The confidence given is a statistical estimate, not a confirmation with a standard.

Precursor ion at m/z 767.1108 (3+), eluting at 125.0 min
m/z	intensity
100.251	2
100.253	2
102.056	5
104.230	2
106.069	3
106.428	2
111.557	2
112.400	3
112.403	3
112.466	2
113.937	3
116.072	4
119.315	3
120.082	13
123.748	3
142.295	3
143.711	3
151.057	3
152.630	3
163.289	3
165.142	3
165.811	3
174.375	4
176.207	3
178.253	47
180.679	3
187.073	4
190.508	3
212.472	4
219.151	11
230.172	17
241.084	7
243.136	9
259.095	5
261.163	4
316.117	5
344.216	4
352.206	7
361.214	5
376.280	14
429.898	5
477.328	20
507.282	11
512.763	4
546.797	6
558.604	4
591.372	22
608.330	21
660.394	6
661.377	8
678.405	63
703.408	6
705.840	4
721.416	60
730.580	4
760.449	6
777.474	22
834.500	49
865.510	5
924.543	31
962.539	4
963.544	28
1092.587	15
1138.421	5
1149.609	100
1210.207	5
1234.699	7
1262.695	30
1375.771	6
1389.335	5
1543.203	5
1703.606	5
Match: (+229.16)-NYTLLEEGLIFVSNTK(+229.16)
Confidence: confident
PTMs: a TMT 6/10/11-plex tag on the N-terminus and a TMT 6/10/11-plex tag on K16; Calculated mass: 2298.2877 Da; Intensity explained: 74%; Backbone bonds with an ion: 15 of 15; Organism: Desulfitobacterium hafniense; Order not shown by the fragments: none
Annotated peaks:
- 102.056: E immonium
- 120.082: F immonium
- 187.073: internal-EG
- 230.172: cleaved tag
- 241.084: internal-EE-H2O
- 243.136: internal-LE
- 259.095: internal-EE
- 261.163: internal-IF
- 316.117: internal-EEG
- 344.216: b1+
- 376.280: y1+
- 477.328: y2+
- 507.282: b2+
- 591.372: y3+
- 608.330: b3+
- 660.394: y4-H2O+
- 661.377: y4-NH3+
- 678.405: y4+
- 703.408: b4-H2O+
- 721.416: b4+
- 760.449: y5-NH3+
- 777.474: y5+
- 834.500: b5+
- 924.543: y6+
- 963.544: b6+
- 1092.587: b7+
- 1149.609: b8+
- 1234.699: a9+
- 1262.695: b9+
- 1375.771: b10+

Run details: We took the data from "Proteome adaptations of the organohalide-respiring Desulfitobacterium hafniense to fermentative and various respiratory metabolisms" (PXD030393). Organism: Desulfitobacterium hafniense DCB-2. Conditions of this sample: strain: DCB-2; material: cells; extract: OFF-Gel peptide fraction; fraction: 06. Digestion enzyme: trypsin. These are HCD spectra acquired on Orbitrap Fusion Lumos.